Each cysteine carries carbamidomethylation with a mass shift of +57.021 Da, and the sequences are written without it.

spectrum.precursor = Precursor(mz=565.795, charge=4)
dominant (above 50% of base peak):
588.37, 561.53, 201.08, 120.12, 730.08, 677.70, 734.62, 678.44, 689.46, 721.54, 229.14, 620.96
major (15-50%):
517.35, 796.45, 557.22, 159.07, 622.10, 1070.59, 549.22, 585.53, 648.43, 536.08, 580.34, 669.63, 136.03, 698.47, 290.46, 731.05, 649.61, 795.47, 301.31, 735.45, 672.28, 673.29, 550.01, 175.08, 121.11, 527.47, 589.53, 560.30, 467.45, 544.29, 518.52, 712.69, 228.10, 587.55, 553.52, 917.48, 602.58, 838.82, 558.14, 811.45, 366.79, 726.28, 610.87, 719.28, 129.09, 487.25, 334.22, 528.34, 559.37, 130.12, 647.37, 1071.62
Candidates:
1) VTRDELEMKLQDLTAENVR [confident]
PTMs: none; Molecular formula: C94H162N28O34S; Bond coverage: 8 of 18; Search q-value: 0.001; Taxon: Toxoplasma gondii; Stretches of unproven order: V1-T2, R3-E5, L6-Q11, E16-V18
Ion assignments:
588.37	y5
561.53	prec-18^4
201.08	b2
730.08	b12^2
689.46	y6
517.35	y4
301.31	b5^2
672.28	b11^2
175.08	y1
589.53	y5 isotope
917.48	y8
487.25	b12^3

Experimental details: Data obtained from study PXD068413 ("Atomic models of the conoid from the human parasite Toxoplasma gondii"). Taxonomy: Toxoplasma gondii. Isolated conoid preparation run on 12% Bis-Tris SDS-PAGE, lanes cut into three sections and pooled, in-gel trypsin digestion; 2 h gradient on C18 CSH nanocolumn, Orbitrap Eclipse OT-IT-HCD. Proteolytic enzyme: trypsin. Recorded on Orbitrap Eclipse. Fragment tolerance: 0.5 m/z.